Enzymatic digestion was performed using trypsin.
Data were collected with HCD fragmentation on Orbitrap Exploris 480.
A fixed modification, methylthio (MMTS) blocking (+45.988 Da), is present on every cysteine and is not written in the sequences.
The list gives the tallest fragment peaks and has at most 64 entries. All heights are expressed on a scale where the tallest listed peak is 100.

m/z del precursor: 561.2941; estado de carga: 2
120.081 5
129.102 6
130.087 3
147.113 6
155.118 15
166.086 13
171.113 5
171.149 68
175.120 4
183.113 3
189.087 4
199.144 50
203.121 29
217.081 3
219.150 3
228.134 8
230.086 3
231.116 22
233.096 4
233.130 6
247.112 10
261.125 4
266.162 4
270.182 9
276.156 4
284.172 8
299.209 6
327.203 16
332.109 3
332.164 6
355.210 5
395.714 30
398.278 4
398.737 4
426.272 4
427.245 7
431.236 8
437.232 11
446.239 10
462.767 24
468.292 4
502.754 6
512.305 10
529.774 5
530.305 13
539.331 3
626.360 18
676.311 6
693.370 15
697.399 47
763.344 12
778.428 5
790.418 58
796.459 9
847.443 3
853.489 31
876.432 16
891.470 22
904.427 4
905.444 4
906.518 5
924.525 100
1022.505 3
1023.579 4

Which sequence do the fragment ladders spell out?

Precursor neutral mass is 1120.574 Da (m/z 561.2941, charge state 2+).

y ladder from the C-terminus, baseline water + proton = 19.018:
y1 175.120: +156.102 = R
y3 431.236: +256.116 = maybe Q + Q
y4 530.305: +99.069 = V
y5 693.370: +163.065 = Y
y6 790.418: +97.048 = P
y7 891.470: +101.052 = T
y8 1022.505: +131.035 = M
Intact peptide (MH+) less the final y ion: 99.08 = V

b-ion series, N-terminus onward, starting at 1.007 (a proton):
b2 231.116: +230.109 = a mass that would fit E + T, or M + V
b3 332.164: +101.048 = T

Putting the steps together: VMTPYV[256.116]R. This is not a full sequence.

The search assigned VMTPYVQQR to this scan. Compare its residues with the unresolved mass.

The gap of 256.116 is QQ, calculated 256.117.
Its calculated mass is 1120.570 Da, and the precursor gives 1120.574.

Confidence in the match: 0.99
Ion assignments: 175.120 (y1), 203.121 (a2), 231.116 (b2), 332.164 (b3), 395.714 (y6++), 431.236 (y3), 437.232 (y7-H2O++), 446.239 (y7++), 502.754 (y8-H2O++), 530.305 (y4), 693.370 (y5), 790.418 (y6), 891.470 (y7), 1022.505 (y8)